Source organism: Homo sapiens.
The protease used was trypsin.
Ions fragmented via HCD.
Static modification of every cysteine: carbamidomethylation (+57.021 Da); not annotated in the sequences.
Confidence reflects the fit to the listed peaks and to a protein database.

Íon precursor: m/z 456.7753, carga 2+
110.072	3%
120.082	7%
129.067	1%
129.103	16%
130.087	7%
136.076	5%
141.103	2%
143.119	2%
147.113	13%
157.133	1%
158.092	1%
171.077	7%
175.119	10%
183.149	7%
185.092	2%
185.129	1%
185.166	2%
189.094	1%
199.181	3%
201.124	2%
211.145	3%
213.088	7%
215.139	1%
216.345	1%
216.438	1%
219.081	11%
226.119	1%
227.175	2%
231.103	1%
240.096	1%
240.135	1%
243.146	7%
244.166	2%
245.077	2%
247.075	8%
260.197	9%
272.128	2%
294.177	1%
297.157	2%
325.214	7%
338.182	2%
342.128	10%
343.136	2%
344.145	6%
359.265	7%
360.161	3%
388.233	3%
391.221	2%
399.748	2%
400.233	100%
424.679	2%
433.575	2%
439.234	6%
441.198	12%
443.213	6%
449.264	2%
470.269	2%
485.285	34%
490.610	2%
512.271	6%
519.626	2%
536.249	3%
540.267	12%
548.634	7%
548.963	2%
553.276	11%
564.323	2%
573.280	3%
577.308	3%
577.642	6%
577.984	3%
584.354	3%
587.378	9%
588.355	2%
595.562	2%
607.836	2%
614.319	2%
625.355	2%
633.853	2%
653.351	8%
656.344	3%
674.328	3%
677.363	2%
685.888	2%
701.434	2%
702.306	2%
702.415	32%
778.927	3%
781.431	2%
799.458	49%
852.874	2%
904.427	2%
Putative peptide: LPDEVVLK, probability 99%
Modifications: none | Theoretical neutral mass: 911.5328 Da | Error: +3.6 ppm | Matched intensity: 51% | Taxon: Homo sapiens | Measured neutral mass: 911.536 Da
Explained peaks:
129.103,y1-H2O
130.087,y1-NH3
147.113,y1
183.149,a2
185.092,int. PD-CO
211.145,b2
213.088,int. PD
245.077,int. DE
260.197,y2
342.128,int. PDE
344.145,int. DEV
359.265,y3
400.233,y7²⁺
441.198,int. PDEV
443.213,int. DEVV
540.267,int. PDEVV
587.378,y5
625.355,a6
653.351,b6
799.458,y7